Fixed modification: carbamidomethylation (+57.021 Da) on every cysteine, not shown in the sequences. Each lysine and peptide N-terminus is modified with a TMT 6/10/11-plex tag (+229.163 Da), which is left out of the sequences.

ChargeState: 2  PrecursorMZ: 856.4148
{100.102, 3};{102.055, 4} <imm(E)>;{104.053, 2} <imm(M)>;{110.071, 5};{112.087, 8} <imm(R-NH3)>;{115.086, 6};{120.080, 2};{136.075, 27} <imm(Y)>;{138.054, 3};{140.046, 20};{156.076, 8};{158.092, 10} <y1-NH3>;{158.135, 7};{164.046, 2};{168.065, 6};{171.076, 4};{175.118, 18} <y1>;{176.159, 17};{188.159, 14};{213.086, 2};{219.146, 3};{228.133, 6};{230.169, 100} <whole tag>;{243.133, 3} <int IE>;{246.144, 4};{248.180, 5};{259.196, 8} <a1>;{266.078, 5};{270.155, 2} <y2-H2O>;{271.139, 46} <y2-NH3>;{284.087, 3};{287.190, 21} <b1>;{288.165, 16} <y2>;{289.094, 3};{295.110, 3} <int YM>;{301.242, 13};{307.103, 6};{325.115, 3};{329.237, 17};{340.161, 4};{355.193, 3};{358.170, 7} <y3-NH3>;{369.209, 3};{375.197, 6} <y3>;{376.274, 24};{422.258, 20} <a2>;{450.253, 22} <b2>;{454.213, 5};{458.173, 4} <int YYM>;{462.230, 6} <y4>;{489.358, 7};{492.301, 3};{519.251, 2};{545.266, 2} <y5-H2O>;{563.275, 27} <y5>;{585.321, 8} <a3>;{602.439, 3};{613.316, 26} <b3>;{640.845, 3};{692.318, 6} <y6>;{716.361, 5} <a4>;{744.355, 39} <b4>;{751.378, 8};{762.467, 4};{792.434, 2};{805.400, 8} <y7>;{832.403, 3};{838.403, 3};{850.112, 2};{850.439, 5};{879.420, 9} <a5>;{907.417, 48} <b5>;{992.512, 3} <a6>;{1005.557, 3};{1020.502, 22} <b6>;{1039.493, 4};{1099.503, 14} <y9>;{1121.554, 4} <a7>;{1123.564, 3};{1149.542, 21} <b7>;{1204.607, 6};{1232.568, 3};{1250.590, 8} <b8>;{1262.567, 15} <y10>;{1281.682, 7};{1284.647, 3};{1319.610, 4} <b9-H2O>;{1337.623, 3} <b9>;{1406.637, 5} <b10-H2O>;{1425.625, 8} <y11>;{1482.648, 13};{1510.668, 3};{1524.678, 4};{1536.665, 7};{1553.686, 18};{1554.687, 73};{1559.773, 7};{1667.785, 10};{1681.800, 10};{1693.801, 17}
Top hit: GYYMYIETSSP[Oxidation]R
How sure: probable
Elemental formula: C74[13C]4H115N16[15N]O24S
Precursor mass error: +1.4 ppm
Explained intensity: 58%
Bonds covered: 11 of 11
Precursor neutral mass: 1710.815 Da
Residues whose order the peaks leave open: none

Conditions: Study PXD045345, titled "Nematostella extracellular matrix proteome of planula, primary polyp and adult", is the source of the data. The material is from Nematostella vectensis. Sample details: material: decellularized mesoglea (extracellular matrix). Enzyme: trypsin. For these measurements the instrument was Q Exactive.